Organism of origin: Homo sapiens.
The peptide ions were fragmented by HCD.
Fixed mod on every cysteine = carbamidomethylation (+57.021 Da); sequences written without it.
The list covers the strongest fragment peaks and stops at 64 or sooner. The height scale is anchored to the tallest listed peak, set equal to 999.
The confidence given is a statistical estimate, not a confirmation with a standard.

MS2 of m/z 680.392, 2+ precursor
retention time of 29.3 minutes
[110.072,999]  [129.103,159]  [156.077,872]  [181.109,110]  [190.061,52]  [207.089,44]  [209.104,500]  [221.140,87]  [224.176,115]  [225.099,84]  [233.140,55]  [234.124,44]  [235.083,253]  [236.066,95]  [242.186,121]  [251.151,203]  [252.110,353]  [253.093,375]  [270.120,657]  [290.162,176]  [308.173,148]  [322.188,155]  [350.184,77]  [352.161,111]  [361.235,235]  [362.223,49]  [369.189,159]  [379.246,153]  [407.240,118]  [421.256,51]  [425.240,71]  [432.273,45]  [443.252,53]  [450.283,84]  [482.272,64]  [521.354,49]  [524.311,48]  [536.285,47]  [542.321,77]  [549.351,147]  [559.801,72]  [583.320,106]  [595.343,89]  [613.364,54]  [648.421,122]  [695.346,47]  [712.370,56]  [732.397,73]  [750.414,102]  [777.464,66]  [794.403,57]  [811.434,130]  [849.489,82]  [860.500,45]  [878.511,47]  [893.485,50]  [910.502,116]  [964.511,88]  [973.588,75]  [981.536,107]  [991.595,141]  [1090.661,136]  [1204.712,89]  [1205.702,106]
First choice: KLHAVVETLVNH
Estimated confidence: 99%
PTMs: none
Molecular formula: C61H102N18O17
Calculated mass: 1358.7670 Da
Backbone bonds with an ion: 10 of 11
From protein: Sorting nexin-1 (SNX1, Q13596)
Residues: 325-336
Marked peaks: 110.072 imm(H), 156.077 y1, 181.109 int. HA-CO, 209.104 int. HA, 224.176 b2-H2O, 242.186 b2, 251.151 int. LH, 252.110 y2-H2O, 253.093 y2-NH3, 270.120 y2, 308.173 int. HAV, 322.188 int. LHA, 352.161 y3-NH3, 361.235 b3-H2O, 362.223 b3-NH3, 369.189 y3, 379.246 b3, 407.240 int. HAVV, 421.256 int. LHAV, 432.273 b4-H2O, 443.252 int. VETL, 450.283 b4, 482.272 y4, 521.354 a5, 549.351 b5, 559.801 y10(2+), 583.320 y5, 648.421 b6, 712.370 y6, 777.464 b7, 794.403 y7-NH3, 811.434 y7, 860.500 b8-H2O, 878.511 b8, 910.502 y8, 964.511 y9-NH3, 973.588 b9-H2O, 981.536 y9, 991.595 b9, 1090.661 b10, 1204.712 b11